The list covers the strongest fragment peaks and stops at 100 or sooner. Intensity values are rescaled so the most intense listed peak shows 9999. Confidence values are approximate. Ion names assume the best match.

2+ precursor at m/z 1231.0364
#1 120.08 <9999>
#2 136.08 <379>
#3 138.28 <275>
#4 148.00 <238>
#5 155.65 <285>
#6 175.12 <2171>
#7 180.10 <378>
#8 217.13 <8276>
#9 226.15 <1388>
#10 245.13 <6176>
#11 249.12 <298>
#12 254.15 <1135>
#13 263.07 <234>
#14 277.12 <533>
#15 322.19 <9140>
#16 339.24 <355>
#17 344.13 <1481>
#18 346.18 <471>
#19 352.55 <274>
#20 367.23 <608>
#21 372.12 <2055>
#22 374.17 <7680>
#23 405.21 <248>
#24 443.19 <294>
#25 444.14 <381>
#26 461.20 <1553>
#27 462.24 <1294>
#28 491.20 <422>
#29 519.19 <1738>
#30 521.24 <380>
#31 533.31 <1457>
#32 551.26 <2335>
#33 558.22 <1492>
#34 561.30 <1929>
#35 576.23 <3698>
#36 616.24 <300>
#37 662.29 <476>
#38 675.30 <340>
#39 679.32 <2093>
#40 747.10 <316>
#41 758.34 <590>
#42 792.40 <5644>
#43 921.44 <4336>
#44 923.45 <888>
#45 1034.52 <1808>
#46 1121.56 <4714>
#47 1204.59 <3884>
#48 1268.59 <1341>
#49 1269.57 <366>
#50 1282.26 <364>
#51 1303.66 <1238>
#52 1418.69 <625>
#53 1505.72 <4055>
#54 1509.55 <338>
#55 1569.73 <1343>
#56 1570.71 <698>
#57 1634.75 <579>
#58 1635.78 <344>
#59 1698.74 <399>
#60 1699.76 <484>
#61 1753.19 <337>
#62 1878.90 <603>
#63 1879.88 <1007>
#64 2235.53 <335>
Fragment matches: 175.12 y1 +R; 322.19 y2 +F; 551.26 y4 +ND; 679.32 y5 +Q; 792.40 y6 +L; 921.44 y7 +E; 1034.52 y8 +L; 1121.56 y9 +S; 1268.59 y10 +M(+15.99); 1569.73 y13 +SDV; 1698.74 y14 +E; 372.12 b3 +C(+39.99)DI; 519.19 b4 +F; 616.24 b5 +P; 662.29 y5-NH3; 1204.59 y10-CH4SO; 1303.66 y11-CH4SO; 1418.69 y12-CH4SO; 1505.72 y13-CH4SO; 1878.90 y16-CH4SO; 344.13 a3; 491.20 a4; 217.13 internal FP-CO; 245.13 internal FP; 249.12 internal FE-CO; 277.12 internal FE; 374.17 internal PFE; 461.20 internal PFES; 521.24 internal FPFE; 576.23 internal PFESD; 675.30 internal PFESDV; 120.08 immonium F; 1699.76 y14 iso1
Candidate peptides: {"C(+39.99)DIFPFESDVM(+15.99)SLELQNDFR": 0.70}

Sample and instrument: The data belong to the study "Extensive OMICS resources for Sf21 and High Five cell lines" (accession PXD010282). The study's record names Spodoptera frugiperda and Trichoplusia ni. For digestion, trypsin was used. Fragment peaks have been charge-reduced to 1+ wherever their charge could be determined.